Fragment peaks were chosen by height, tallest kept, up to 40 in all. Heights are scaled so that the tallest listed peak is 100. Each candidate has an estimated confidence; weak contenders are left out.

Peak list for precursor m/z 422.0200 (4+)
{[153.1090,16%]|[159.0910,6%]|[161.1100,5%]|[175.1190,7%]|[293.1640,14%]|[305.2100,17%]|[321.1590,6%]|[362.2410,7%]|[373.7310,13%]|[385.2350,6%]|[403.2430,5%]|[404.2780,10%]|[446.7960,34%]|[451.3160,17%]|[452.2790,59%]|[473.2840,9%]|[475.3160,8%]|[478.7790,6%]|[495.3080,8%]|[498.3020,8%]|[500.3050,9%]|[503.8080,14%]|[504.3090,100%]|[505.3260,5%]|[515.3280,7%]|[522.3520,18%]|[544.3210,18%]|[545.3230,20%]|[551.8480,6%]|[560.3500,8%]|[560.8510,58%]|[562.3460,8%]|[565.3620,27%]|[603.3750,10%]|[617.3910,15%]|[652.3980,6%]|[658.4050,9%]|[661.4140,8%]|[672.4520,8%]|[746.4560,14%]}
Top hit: [iTRAQ8plex]-FLLDSVVK[iTRAQ8plex]R
Confidence: 98%
Competing matches: nothing close
Modified residues: an iTRAQ 8-plex tag on the N-terminus and an iTRAQ 8-plex tag on K8; Molecular formula: C64[13C]14H133N19[15N]2O19; Calculated monoisotopic mass: 1684.0497 Da; Precursor mass error: +0.7 ppm; Intensity explained: 53%; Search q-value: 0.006; Protein: Uncharacterized protein (PTTT1_LOCUS26633, A0A8J9S7S7); Residues: 122-130; Protein's organism: Phaeodactylum tricornutum; Precursor neutral mass: 1684.051 Da
Peak assignments:
504.3090  y6²⁺
452.2790  b1
560.8510  y7²⁺
446.7960  y5²⁺
565.3620  b2
305.2100  whole tag
617.3910  y8²⁺
495.3080  y6-H2O²⁺
175.1190  y1
551.8480  y7-H2O²⁺

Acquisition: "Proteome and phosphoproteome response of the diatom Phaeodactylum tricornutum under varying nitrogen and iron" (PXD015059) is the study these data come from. The analysed material came from Phaeodactylum tricornutum. Sample details: material: cells. Cleavage enzyme: trypsin. Analysis was carried out on LTQ Orbitrap Velos.